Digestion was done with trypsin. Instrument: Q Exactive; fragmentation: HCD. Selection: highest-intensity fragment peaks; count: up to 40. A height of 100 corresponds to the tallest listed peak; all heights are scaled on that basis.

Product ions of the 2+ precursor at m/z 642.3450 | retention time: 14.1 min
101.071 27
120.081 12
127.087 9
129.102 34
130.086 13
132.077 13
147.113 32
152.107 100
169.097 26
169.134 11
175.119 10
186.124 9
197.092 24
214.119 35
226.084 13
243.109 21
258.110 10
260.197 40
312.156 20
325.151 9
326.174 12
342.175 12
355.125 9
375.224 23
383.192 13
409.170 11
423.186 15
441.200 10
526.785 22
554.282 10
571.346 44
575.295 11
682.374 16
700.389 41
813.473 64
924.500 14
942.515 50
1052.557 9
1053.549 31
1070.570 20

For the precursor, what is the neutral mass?
With 1.00728 as the proton mass, (m/z − 1.00728) × 2 = 1282.675 Da.

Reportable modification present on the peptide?
Reportable modification: yes; crotonylation on K7.

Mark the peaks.
101.071 → immonium Q
129.102 → y1-H2O
130.086 → y1-NH3
147.113 → y1
186.124 → a2
197.092 → b2-NH3
214.119 → b2
243.109 → int(NQ)
258.110 → int(QE)
260.197 → y2
312.156 → int(K[+68.0262]D)
325.151 → b3-NH3
326.174 → int(EK[+68.0262])
342.175 → b3
375.224 → y3
423.186 → int(EK[+68.0262]D-H2O)
441.200 → int(EK[+68.0262]D)
526.785 → y8-H2O^2
554.282 → int(LEK[+68.0262]D)
571.346 → y4
682.374 → y5-H2O
700.389 → y5
813.473 → y6
924.500 → y7-H2O
942.515 → y7
1052.557 → y8-H2O
1053.549 → y8-NH3
1070.570 → y8

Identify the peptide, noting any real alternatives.
VNQELEK[+68.0262]DLK
Confidence in the match: 0.99

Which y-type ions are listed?
y1, y2, y3, y4, y5, y6, y7 and y8.